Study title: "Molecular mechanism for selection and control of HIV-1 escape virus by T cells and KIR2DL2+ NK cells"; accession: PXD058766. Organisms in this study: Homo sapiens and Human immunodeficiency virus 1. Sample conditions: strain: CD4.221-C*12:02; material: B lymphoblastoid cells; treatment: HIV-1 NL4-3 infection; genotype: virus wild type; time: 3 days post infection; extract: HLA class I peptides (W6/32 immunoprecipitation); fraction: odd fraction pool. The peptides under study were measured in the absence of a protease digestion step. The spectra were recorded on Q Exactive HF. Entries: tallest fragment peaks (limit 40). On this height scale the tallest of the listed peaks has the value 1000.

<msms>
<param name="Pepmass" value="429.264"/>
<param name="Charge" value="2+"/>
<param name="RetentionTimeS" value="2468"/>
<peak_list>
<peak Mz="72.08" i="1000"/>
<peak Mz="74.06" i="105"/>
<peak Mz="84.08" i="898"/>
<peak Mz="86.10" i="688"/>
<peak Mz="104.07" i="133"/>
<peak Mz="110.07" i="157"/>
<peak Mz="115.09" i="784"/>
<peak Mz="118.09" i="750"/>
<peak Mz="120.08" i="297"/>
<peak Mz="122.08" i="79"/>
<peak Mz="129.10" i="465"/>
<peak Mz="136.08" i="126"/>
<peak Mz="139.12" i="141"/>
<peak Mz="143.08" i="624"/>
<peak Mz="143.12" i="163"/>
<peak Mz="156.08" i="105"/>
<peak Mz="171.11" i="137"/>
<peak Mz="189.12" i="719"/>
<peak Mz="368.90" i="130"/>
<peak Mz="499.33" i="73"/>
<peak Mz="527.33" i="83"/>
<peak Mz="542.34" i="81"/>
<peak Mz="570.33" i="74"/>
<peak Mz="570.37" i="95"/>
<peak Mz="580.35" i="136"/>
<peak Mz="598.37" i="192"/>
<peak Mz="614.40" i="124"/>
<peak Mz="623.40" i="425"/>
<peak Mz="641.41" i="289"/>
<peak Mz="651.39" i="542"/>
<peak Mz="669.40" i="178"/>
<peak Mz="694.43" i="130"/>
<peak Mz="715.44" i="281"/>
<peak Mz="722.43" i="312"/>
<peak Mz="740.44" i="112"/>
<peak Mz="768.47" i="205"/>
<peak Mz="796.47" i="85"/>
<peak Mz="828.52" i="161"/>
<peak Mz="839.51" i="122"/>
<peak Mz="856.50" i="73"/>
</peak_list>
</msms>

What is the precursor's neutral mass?
Neutral mass: 856.513 Da; formula: (m/z − 1.00728) × 2.

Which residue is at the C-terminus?
V, valine.

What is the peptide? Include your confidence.
AATGRIVAV
Confidence: 99%

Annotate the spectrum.
imm. V at 72.08, imm. T at 74.06, imm. L/I at 86.10, a2 at 115.09, y1 at 118.09, b2 at 143.08, y2-H2O at 171.11, y2 at 189.12, a6 at 542.34, b6 at 570.33, y6 at 614.40, a7 at 641.41, b7-H2O at 651.39, b7 at 669.40, y7 at 715.44, b8-H2O at 722.43, b8 at 740.44, y8-H2O at 768.47

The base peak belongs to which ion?
The peak at m/z 72.08 is imm. V: the immonium ion of valine.

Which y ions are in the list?
y1, y2, y6 and y7.